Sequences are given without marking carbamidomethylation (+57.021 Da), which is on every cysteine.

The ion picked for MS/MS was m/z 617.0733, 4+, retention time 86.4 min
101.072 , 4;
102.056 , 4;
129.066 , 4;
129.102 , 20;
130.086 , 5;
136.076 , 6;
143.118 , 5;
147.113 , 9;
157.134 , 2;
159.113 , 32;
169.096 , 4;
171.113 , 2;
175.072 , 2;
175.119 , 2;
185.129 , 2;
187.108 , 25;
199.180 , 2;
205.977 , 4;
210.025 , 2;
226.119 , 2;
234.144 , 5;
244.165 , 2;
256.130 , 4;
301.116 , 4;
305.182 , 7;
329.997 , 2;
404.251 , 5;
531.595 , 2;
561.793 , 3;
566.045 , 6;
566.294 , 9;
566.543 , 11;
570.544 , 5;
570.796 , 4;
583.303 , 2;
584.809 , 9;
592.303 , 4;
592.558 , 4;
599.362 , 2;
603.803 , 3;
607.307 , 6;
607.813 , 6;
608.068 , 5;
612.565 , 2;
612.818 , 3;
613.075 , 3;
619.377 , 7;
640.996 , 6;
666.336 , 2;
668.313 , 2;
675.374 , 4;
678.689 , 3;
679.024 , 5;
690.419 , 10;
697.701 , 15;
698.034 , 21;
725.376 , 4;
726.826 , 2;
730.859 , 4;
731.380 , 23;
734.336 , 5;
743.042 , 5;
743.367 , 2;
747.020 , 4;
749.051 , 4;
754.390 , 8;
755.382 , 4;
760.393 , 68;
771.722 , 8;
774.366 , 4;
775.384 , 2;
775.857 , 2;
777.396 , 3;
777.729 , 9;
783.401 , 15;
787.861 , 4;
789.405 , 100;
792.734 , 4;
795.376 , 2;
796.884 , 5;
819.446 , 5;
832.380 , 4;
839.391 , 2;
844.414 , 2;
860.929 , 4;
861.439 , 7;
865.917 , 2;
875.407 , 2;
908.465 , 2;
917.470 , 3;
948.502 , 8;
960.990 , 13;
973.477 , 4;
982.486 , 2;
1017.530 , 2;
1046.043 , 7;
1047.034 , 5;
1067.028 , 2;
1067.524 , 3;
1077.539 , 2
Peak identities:
ion	m/z
y1	147.113
y2	234.144
y3	305.182
y4	404.251
y6	619.377
y7	690.419
y8	819.446
y9	948.502
y10	1077.539
y11^2	603.803
y12^2	668.313
y14^2	796.884
y14^3	531.595
y15^2	860.929
y16^2	917.470
y17^2	960.990
y17^3	640.996
y18^2	1017.530
y18^3	678.689
y19^2	1046.043
y19^3	697.701
y20^3	731.380
y21^3	760.393
y21^4	570.544
y22^3	789.405
y22^4	592.303
b2	187.108
y1-H2O	129.102
y1-NH3	130.086
y16-H2O^2	908.465
b2-H2O	169.096
b3-H2O	256.130
a2	159.113
precursor-H2O^4	612.565
precursor-NH3^4	612.818
internal GL-CO	143.118
internal GL	171.113
internal SS	175.072
Imm-E	102.056
y21^4 iso1	570.796
y22^4 iso1	592.558
y18^3 iso1	679.024
y19^3 iso1	698.034
Peptide matches:
* VSSTGLSLKKEEEEEEASKVASK	almost certain, 99%
Monoisotopic mass: 2464.2544 Da
Error: +3.9 ppm
From protein: Alpha-internexin (INA, Q16352)
Residues: 439-461
Taxon: Homo sapiens
Neutral mass: 2464.264 Da
Order not shown by the fragments: K10-E11, S18-K19

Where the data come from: The sample originates from Homo sapiens. Sample details: strain: HCC1143; material: cells; extract: HLA class I bound peptides (immunoprecipitation); method: Q Exactive. Fragmentation | HCD.